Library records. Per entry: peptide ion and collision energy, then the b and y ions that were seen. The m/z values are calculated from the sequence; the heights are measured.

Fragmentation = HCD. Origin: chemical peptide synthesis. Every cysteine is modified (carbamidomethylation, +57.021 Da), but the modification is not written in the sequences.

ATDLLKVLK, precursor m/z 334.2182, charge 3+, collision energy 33
147.11=100 [y1]
260.20=94 [y2]
359.27=75 [y3]
487.36=74 [y4]
600.44=74 [y5]
713.53=24 [y6]
357.27=18 [y6++]
173.09=16 [b2]
414.78=13 [y7++]
288.12=12 [b3]
828.56=12 [y7]
300.73=6 [y5++]
465.31=4 [y8++]
401.20=1 [b4]

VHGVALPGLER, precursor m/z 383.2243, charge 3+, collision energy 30
474.27=100 [y4]
571.32=92 [y5]
286.16=74 [y5++]
464.26=63 [b5]
237.13=26 [b2]
294.16=26 [b3]
175.12=21 [y1]
577.35=18 [b6]
393.22=15 [b4]
417.25=13 [y3]
304.16=7 [y2]

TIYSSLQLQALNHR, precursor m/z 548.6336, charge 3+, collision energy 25
715.38=100 [y12++]
215.14=19 [b2]
633.85=15 [y11++]
590.33=6 [y10++]
610.34=3 [y5]
738.40=3 [y6]
851.48=3 [y7]
426.22=2 [y3]
539.30=2 [y4]
546.82=2 [y9++]
979.54=2 [y8]
312.18=1 [y2]
490.28=1 [y8++]
771.92=1 [y13++]

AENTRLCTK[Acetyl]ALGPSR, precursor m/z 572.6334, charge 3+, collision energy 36
758.41=100 [y13++]
416.23=70 [y4]
600.35=57 [y6]
529.31=49 [y5]
701.39=20 [y12++]
359.20=15 [y3]
201.09=14 [b2]
770.45=12 [y7]
822.93=12 [y14++]
946.44=12 [b8]
175.12=9 [y1]
572.28=9 [b5]
871.50=9 [y8]
650.86=8 [y11++]
1187.58=8 [b10]
1031.53=6 [y9]
1116.55=6 [b9]
685.36=5 [b6]
845.39=5 [b7]
1144.61=4 [y10]
180.11=2 [y3++]
558.78=2 [b9++]

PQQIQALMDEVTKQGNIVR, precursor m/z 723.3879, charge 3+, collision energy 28
972.02=100 [y17++]
226.12=57 [b2]
851.45=52 [y15++]
907.99=48 [y16++]
354.18=35 [b3]
787.42=35 [y14++]
686.39=26 [y6]
779.44=22 [b7]
915.54=22 [y8]
666.36=17 [b6]
695.36=17 [y12++]
751.90=17 [y13++]
558.34=13 [y5]
572.33=13 [y10++]
1036.05=13 [y18++]
175.12=9 [y1]
274.19=9 [y2]
458.27=9 [y8++]
595.32=9 [b5]
629.84=9 [y11++]
814.49=9 [y7]
1258.68=9 [y11]
507.81=4 [y9++]

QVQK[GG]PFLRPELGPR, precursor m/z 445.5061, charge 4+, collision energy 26
591.34=100 [y10++]
542.82=22 [y9++]
394.56=16 [y10+++]
469.28=15 [y8++]
475.28=7 [y11+++]
412.74=6 [y7++]
299.67=3 [b4++]
356.19=3 [b3]
228.13=2 [b2]
329.19=2 [y3]
442.28=2 [y4]
668.37=2 [y6]
517.96=1 [y12+++]
550.99=1 [y13+++]
712.41=1 [y11++]

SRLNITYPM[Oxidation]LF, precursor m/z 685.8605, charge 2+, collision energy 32
848.46=100 [b7]
523.26=32 [y4]
685.40=30 [b6]
1092.55=26 [b9]
279.17=12 [y2]
166.09=11 [y1]
584.35=9 [b5]
473.26=8 [b8++]
424.73=5 [b7++]
426.21=4 [y3]
471.27=4 [b4]
686.32=4 [y5]
343.20=2 [b6++]
546.78=2 [b9++]
945.52=1 [b8]
1205.63=1 [b10]

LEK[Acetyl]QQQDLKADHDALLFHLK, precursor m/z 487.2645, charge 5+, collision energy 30
657.41=100 [y5]
544.32=78 [y4]
147.11=71 [y1]
243.13=65 [b2]
640.34=61 [y11++]
260.20=57 [y2]
413.24=55 [b3]
397.26=52 [y3]
704.39=47 [y12++]
770.49=44 [y6]
841.53=38 [y7]
507.62=36 [y13+++]
271.15=32 [b4++]
547.31=30 [y9++]
956.56=27 [y8]
545.97=24 [y14+++]
554.94=24 [b14+++]
478.78=22 [y8++]
531.26=20 [b13+++]
541.30=20 [b4]
427.23=19 [y11+++]
577.31=16 [b9++]
818.45=16 [y14++]
669.36=9 [b5]
760.93=9 [y13++]
329.21=7 [y5++]
335.18=7 [b5++]
199.13=6 [y3++]
272.67=5 [y4++]